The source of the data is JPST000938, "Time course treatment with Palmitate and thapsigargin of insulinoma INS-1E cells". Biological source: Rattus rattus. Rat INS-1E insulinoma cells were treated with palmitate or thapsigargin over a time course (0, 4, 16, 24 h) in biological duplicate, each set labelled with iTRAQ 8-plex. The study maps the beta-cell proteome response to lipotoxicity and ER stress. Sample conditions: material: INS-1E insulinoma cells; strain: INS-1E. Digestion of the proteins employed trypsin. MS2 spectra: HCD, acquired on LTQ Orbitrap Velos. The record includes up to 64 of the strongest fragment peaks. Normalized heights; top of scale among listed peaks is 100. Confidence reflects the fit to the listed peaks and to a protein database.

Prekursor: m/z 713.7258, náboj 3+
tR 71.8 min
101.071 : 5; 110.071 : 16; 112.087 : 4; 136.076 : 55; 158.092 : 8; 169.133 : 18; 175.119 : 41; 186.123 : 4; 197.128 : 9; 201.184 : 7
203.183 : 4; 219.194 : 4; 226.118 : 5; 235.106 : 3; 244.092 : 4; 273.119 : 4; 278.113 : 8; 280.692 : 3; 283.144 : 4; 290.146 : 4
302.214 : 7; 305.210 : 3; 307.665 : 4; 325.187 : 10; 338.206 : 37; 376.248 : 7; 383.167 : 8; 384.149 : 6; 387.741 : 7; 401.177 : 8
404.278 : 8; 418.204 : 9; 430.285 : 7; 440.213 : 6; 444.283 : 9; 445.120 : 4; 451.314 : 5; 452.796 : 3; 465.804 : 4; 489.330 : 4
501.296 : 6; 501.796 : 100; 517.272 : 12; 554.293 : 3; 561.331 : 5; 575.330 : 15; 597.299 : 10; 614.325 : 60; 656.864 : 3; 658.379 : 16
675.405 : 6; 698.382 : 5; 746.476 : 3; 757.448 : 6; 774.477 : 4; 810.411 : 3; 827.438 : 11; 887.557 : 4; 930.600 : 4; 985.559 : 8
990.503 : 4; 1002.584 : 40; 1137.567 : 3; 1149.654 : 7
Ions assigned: immonium Q at 101.071, immonium R-NH3 at 112.087, immonium Y at 136.076, y(1)-NH3 at 158.092, internal VP-CO at 169.133, y(1) at 175.119, internal VP at 197.128, internal QD at 244.092, y(2)-NH3 at 273.119, internal YN at 278.113, b(2)²⁺ at 280.692, y(2) at 290.146, intact tag at 305.210, y(5)²⁺ at 307.665, internal PVQ at 325.187, b(3)²⁺ at 338.206, b(4)²⁺ at 387.741, y(3)-NH3 at 401.177, b(1) at 404.278, y(3) at 418.204, internal PVQD at 440.213, b(5)²⁺ at 444.283, b(6)²⁺ at 501.796, y(4) at 517.272, b(7)²⁺ at 575.330, y(5)-NH3 at 597.299, y(5) at 614.325, b(8)²⁺ at 656.864, b(3)-NH3 at 658.379, b(3) at 675.405, a(4) at 746.476, b(4)-NH3 at 757.448, b(4) at 774.477, y(7)-NH3 at 810.411, y(7) at 827.438, b(5) at 887.557, b(6)-NH3 at 985.559, y(8) at 990.503, b(6) at 1002.584, y(9) at 1137.567, b(7) at 1149.654
Assignment: [+304.2054]-VRDVLDFYNVPVQDR
P(correct): 90%
Mods: an iTRAQ 8-plex tag on the N-terminus
Monoisotopic mass: 2138.1427 Da
Precursor mass error: +6.0 ppm
Share of listed intensity explained: 82%
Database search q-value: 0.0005
Precursor neutral mass: 2138.156 Da